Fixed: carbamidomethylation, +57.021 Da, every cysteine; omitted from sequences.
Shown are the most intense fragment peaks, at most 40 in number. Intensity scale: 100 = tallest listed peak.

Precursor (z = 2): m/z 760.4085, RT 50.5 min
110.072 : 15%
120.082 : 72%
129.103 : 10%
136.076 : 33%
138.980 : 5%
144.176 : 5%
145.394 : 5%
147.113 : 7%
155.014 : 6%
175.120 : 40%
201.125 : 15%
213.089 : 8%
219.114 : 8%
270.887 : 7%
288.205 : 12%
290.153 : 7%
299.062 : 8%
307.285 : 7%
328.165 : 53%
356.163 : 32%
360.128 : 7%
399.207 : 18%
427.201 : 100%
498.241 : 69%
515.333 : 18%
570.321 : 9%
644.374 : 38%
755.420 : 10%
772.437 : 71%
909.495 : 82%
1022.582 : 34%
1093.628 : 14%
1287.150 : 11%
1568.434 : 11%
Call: (-17.03)-QPFAALHQEQVLR, probability 99%
Modifications: cyclisation to pyroglutamate on the N-terminus | Monoisotopic mass: 1518.7943 Da | Matched intensity: 81% | Cleavages seen: 9 of 12 | From protein: Caspase recruitment domain-containing protein 9 (CARD9, Q9H257) | Residues: 463-475 | Organism: Homo sapiens
Matched peaks: 110.072 (immonium H), 120.082 (immonium F), 175.120 (y(1)), 219.114 (int. FA), 288.205 (y(2)), 290.153 (int. FAA), 328.165 (a(3)), 356.163 (b(3)), 399.207 (a(4)), 427.201 (b(4)), 498.241 (b(5)), 515.333 (y(4)), 644.374 (y(5)), 772.437 (y(6)), 909.495 (y(7)), 1022.582 (y(8)), 1093.628 (y(9))

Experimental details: The origin of the sample is Homo sapiens. Proteolysis was carried out with trypsin. Fragmentation was carried out by HCD.